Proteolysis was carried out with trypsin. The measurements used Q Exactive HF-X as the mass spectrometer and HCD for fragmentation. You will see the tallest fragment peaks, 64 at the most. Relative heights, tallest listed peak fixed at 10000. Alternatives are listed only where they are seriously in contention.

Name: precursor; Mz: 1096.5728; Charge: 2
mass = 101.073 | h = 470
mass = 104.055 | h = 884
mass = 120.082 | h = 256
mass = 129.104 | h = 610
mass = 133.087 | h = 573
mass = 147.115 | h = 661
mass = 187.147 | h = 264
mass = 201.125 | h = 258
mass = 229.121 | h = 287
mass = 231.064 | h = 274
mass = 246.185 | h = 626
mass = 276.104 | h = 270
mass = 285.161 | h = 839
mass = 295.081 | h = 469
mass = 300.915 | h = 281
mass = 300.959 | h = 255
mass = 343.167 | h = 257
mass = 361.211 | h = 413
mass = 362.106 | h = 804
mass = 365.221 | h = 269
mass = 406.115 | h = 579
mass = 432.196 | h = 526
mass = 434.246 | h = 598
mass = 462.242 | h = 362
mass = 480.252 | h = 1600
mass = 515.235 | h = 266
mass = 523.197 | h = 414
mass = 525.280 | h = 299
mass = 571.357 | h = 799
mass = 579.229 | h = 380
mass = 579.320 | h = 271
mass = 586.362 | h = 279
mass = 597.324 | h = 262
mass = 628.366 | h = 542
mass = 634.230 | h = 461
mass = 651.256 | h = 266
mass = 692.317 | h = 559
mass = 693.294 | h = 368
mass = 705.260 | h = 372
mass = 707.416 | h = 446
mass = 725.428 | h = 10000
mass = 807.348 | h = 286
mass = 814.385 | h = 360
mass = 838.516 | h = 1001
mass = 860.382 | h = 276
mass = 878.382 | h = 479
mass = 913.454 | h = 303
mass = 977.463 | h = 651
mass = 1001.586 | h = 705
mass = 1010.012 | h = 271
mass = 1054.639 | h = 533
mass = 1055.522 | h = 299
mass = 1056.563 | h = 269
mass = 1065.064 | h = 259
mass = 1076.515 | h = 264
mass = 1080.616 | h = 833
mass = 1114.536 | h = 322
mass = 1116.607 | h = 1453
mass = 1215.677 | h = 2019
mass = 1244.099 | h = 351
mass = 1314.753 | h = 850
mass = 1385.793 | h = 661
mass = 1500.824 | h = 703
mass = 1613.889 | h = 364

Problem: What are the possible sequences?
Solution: {"GVQM[Oxidation]M[Oxidation]LDAVVDYLPGPLDVK": "good"}

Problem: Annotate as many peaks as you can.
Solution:
m/z 101.073: immonium Q
m/z 104.055: immonium M
m/z 129.104: a2
m/z 147.115: y1
m/z 201.125: int(LD-CO)
m/z 229.121: int(LD)
m/z 246.185: y2
m/z 276.104: int(QM[Oxidation])
m/z 285.161: b3
m/z 295.081: int(M[Oxidation]M[Oxidation])
m/z 361.211: y3
m/z 365.221: int(LPGP)
m/z 432.196: b4
m/z 480.252: int(PGPLD)
m/z 515.235: b5-CH4SO
m/z 523.197: int(M[Oxidation]M[Oxidation]LD)
m/z 571.357: y5
m/z 579.229: b5
m/z 579.320: int(PGPLDV)
m/z 628.366: y6
m/z 692.317: b6
m/z 707.416: y7-H2O
m/z 725.428: y7
m/z 807.348: b7
m/z 814.385: b8-CH4SO
m/z 838.516: y8
m/z 860.382: b8-H2O
m/z 878.382: b8
m/z 913.454: b9-CH4SO
m/z 977.463: b9
m/z 1001.586: y9
m/z 1010.012: y18-NH3++
m/z 1076.515: b10
m/z 1116.607: y10
m/z 1215.677: y11
m/z 1314.753: y12
m/z 1385.793: y13
m/z 1500.824: y14
m/z 1613.889: y15

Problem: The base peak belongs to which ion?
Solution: The peak at m/z 725.428 belongs to y7, i.e. the last 7 residues (PGPLDVK), charge 1+.

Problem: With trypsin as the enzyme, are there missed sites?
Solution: None present.

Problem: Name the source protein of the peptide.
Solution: Elongation factor G (fusA, A0AB35FZQ1, Leuconostoc gelidum), residues 276 to 295; number of other genes with the same peptide: 1.

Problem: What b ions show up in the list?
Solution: b3, b4, b5, b6, b7, b8, b9 and b10.